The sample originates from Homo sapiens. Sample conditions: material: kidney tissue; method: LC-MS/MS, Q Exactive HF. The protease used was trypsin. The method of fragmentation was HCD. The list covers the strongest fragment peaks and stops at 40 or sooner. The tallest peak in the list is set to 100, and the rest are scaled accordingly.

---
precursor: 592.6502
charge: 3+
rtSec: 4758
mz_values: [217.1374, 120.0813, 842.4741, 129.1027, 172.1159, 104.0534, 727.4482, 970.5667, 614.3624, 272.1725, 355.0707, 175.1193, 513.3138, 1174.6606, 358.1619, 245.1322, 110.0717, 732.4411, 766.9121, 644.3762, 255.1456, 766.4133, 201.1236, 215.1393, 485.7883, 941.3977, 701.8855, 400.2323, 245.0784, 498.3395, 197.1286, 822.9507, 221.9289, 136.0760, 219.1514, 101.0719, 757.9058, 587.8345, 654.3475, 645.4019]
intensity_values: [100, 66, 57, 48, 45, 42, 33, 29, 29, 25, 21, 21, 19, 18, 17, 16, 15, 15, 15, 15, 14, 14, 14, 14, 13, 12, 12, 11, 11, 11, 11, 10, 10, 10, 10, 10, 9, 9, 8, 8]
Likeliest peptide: MLEDLGFKDLTLQPR
Certainty: secure
Not ruled out: nothing close
Modified residues: none
Theoretical neutral mass: 1774.9288 Da
Share of listed intensity explained: 73%
Cleavages seen: 13 of 14
Protein: RanBP-type and C3HC4-type zinc finger-containing protein 1 (RBCK1, Q9BYM8)
Position in protein: 151-165
Fragment assignments:
101.0719  immonium Q
104.0534  immonium M
120.0813  immonium F
175.1193  y1
197.1286  internal LT-H2O
215.1393  internal LT
217.1374  a2
245.0784  internal ED
245.1322  b2
255.1456  y2-NH3
272.1725  y2
358.1619  internal LED
400.2323  y3
485.7883  y8²⁺
513.3138  y4
587.8345  y10²⁺
614.3624  y5
644.3762  y11²⁺
701.8855  y12²⁺
727.4482  y6
766.4133  y13²⁺
766.9121  y13²⁺+i
822.9507  y14²⁺
842.4741  y7
970.5667  y8
1174.6606  y10